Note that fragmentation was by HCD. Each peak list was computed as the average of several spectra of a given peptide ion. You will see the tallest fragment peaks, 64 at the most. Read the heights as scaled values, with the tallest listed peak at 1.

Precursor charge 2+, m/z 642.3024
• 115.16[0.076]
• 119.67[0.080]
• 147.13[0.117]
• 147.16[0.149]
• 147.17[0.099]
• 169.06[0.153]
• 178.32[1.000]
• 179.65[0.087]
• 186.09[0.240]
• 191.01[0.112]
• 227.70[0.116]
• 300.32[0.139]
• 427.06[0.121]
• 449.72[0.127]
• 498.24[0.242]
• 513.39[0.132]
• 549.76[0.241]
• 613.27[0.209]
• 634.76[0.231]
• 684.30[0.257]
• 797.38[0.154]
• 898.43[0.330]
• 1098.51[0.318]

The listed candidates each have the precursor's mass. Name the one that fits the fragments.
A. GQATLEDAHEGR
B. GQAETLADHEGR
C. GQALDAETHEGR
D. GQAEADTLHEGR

B (GQAETLADHEGR).

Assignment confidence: 99%
Fragment ions: b2-17 = 169.06, b2 = 186.09, y8^2 = 449.72, y4 = 498.24, y10^2 = 549.76, y5 = 613.27, y6 = 684.30, y7 = 797.38, y8 = 898.43, y10 = 1098.51